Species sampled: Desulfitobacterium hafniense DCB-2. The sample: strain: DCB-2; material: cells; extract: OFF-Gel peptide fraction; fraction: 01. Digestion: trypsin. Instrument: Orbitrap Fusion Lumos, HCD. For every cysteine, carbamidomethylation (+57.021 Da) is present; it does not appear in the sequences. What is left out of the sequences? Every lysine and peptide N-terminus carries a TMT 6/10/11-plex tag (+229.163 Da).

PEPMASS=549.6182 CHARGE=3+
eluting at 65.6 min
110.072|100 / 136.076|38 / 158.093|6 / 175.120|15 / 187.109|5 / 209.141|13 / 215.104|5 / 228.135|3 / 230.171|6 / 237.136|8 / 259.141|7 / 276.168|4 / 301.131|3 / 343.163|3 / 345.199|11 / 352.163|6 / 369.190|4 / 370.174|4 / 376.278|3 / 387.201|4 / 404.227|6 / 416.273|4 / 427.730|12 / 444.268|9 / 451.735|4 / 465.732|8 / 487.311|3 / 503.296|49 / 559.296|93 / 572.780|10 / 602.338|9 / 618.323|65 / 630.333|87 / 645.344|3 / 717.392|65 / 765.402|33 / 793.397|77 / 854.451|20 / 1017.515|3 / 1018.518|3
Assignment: DVDAYHVDVQTR
Est. probability: 0.99
Modified residues: only the fixed ones | Formula: C68[13C]4H112N19[15N]O24 | Calculated mass: 1645.8263 Da | Precursor error: +3.9 ppm | Explained intensity: 97% | Cleavages seen: 11 of 11 | Source protein: Uncharacterized protein (Dhaf_1428, B8FNV8) | Species: Desulfitobacterium hafniense | Order taken from the database: none
Matched peaks:
110.072|100 (H immonium) / 136.076|38 (Y immonium) / 158.093|6 (y1-NH3) / 175.120|15 (y1) / 187.109|5 (int VD-CO) / 209.141|13 (int HV-CO) / 215.104|5 (int VD) / 228.135|3 (int VQ) / 230.171|6 (whole tag) / 237.136|8 (int HV) / 259.141|7 (y2-NH3) / 276.168|4 (y2) / 301.131|3 (int YH) / 343.163|3 (int DVQ) / 345.199|11 (b1) / 352.163|6 (int HVD) / 369.190|4 (?) / 370.174|4 (?) / 376.278|3 (?) / 387.201|4 (y3-NH3) / 404.227|6 (y3) / 416.273|4 (a2) / 427.730|12 (y7(2+)) / 444.268|9 (b2) / 451.735|4 (?) / 465.732|8 (b6(2+)) / 487.311|3 (?) / 503.296|49 (y4) / 559.296|93 (b3) / 572.780|10 (b8(2+)) / 602.338|9 (a4) / 618.323|65 (y5) / 630.333|87 (b4) / 645.344|3 (?) / 717.392|65 (y6) / 765.402|33 (a5) / 793.397|77 (b5) / 854.451|20 (y7) / 1017.515|3 (y8) / 1018.518|3 (y8 iso1)